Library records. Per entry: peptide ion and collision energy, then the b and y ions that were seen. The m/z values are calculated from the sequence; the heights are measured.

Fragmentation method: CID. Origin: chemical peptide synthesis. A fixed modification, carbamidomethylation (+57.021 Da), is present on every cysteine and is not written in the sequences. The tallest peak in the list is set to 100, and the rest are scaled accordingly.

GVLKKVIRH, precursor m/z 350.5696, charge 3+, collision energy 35
• 156.077	5.00 <y1>
• 157.097	6.00 <b2>
• 213.135	2.00 <y3^2>
• 262.669	11.00 <y4^2>
• 270.181	1.00 <b3>
• 312.178	4.00 <y2>
• 313.223	4.00 <b6^2>
• 326.716	3.00 <y5^2>
• 369.765	3.00 <b7^2>
• 390.764	11.00 <y6^2>
• 425.262	10.00 <y3>
• 447.306	100.00 <y7^2>
• 524.330	4.00 <y4>
• 526.371	4.00 <b5>
• 652.425	5.00 <y5>
• 738.524	1.00 <b7>

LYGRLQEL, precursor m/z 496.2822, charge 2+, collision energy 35
• 261.145	6.00 <y2>
• 277.155	22.00 <b2>
• 334.176	2.00 <b3>
• 358.208	3.00 <y6^2>
• 366.214	4.00 <b6^2>
• 389.203	3.00 <y3>
• 430.735	56.98 <b7^2>
• 439.740	14.00 <y7^2>
• 490.277	4.00 <b4>
• 603.361	9.00 <b5>
• 658.388	2.00 <y5>
• 715.410	100.00 <y6>
• 731.420	39.99 <b6>
• 860.462	11.00 <b7>
• 878.473	12.00 <y7>

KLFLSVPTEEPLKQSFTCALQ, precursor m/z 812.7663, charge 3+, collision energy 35
• 260.160	2.00 <y2>
• 331.198	2.00 <y3>
• 393.250	2.00 <b7^2>
• 491.228	2.00 <y4>
• 541.769	2.00 <y9^2>
• 572.816	2.00 <b10^2>
• 589.371	1.00 <b5>
• 592.276	3.00 <y5>
• 646.837	7.00 <y11^2>
• 677.884	3.00 <b12^2>
• 688.439	7.00 <b6>
• 711.358	2.00 <y12^2>
• 739.344	10.00 <y6>
• 741.932	5.00 <b13^2>
• 775.880	3.00 <y13^2>
• 785.492	4.00 <b7>
• 826.376	2.00 <y7>
• 849.477	8.00 <b15^2>
• 874.930	6.00 <y15^2>
• 886.540	1.00 <b8>
• 923.011	14.00 <b16^2>
• 924.464	3.00 <y16^2>
• 954.435	4.00 <y8>
• 967.980	2.00 <y17^2>
• 973.535	13.00 <b17^2>
• 1015.582	2.00 <b9>
• 1024.522	3.00 <y18^2>
• 1053.551	30.00 <b18^2>
• 1082.530	4.00 <y9>
• 1089.069	42.99 <b19^2>
• 1098.056	3.00 <y19^2>
• 1144.625	24.00 <b10>
• 1145.611	100.00 <b20^2>
• 1154.598	4.00 <y20^2>
• 1292.667	1.00 <y11>
• 1354.762	2.00 <b12>

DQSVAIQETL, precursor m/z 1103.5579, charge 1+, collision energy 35
• 362.192	2.00 <y3>
• 490.251	17.00 <y4>
• 501.230	15.00 <b5>
• 603.335	14.00 <y5>
• 614.314	50.00 <b6>
• 674.372	21.00 <y6>
• 742.373	32.01 <b7>
• 773.440	14.00 <y7>
• 860.472	17.00 <y8>
• 871.416	81.98 <b8>
• 972.463	100.00 <b9>

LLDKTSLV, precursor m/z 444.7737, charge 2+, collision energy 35
• 227.175	30.00 <b2>
• 231.170	2.00 <y2>
• 342.202	3.00 <b3>
• 386.234	8.00 <b7^2>
• 388.232	1.00 <y7^2>
• 470.297	1.00 <b4>
• 547.345	4.00 <y5>
• 658.377	3.00 <b6>
• 662.372	100.00 <y6>
• 771.461	25.00 <b7>
• 775.456	7.00 <y7>

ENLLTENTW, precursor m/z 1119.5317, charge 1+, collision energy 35
• 357.177	5.38 <b3>
• 420.188	2.15 <y3>
• 470.261	4.30 <b4>
• 549.230	5.38 <y4>
• 571.309	15.05 <b5>
• 650.278	31.18 <y5>
• 700.351	31.18 <b6>
• 763.362	13.98 <y6>
• 814.394	26.88 <b7>
• 876.446	11.83 <y7>
• 915.442	100.00 <b8>

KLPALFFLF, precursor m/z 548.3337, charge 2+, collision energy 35
• 166.086	18.99 <y1>
• 242.186	12.00 <b2>
• 262.184	2.00 <b5^2>
• 279.170	25.00 <y2>
• 335.718	32.01 <b6^2>
• 339.239	5.00 <b3>
• 409.252	16.00 <b7^2>
• 410.276	15.00 <b4>
• 426.239	26.00 <y3>
• 465.794	77.98 <b8^2>
• 523.360	100.00 <b5>
• 573.307	71.00 <y4>
• 670.429	41.99 <b6>
• 686.391	10.00 <y5>
• 757.428	3.00 <y6>
• 817.497	37.01 <b7>
• 854.481	32.01 <y7>
• 930.581	87.01 <b8>

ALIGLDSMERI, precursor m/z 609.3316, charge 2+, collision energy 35
• 185.128	3.00 <b2>
• 288.203	6.00 <y2>
• 298.213	11.00 <b3>
• 355.234	17.00 <b4>
• 375.676	2.00 <y6^2>
• 417.246	9.00 <y3>
• 432.218	1.00 <y7^2>
• 460.729	5.00 <y8^2>
• 468.318	14.00 <b5>
• 517.271	100.00 <y9^2>
• 543.784	73.00 <b10^2>
• 548.286	9.00 <y4>
• 573.813	6.00 <y10^2>
• 583.345	11.00 <b6>
• 635.318	15.00 <y5>
• 670.377	3.00 <b7>
• 750.345	35.01 <y6>
• 801.417	6.00 <b8>
• 863.429	12.00 <y7>
• 920.451	50.00 <y8>
• 930.460	5.00 <b9>
• 1033.535	13.00 <y9>
• 1086.561	5.00 <b10>

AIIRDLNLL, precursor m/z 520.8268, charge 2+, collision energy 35
• 185.128	5.00 <b2>
• 245.186	15.00 <y2>
• 298.213	2.00 <b3>
• 341.716	2.00 <b6^2>
• 359.229	9.00 <y3>
• 398.737	25.00 <b7^2>
• 428.766	5.00 <y7^2>
• 454.314	11.00 <b4>
• 455.279	100.00 <b8^2>
• 472.313	3.00 <y4>
• 485.308	6.00 <y8^2>
• 569.341	2.00 <b5>
• 587.340	4.00 <y5>
• 682.425	28.00 <b6>
• 743.441	7.00 <y6>
• 796.468	68.99 <b7>
• 856.525	20.00 <y7>
• 909.552	40.99 <b8>

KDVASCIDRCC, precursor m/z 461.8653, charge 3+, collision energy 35
• 179.048	8.00 <y1>
• 251.137	2.00 <b5^2>
• 305.607	9.00 <y4^2>
• 331.152	11.00 <b6^2>
• 339.079	12.00 <y2>
• 343.198	3.00 <b3>
• 362.149	21.00 <y5^2>
• 387.694	22.00 <b7^2>
• 414.235	9.00 <b4>
• 442.165	11.00 <y6^2>
• 445.208	12.00 <b8^2>
• 485.681	6.00 <y7^2>
• 495.180	13.00 <y3>
• 501.267	8.00 <b5>
• 521.199	3.00 <y8^2>
• 523.258	36.01 <b9^2>
• 570.733	10.00 <y9^2>
• 603.274	30.00 <b10^2>
• 610.207	100.00 <y4>
• 628.247	2.00 <y10^2>
• 661.297	50.00 <b6>
• 723.291	26.00 <y5>
• 774.381	6.00 <b7>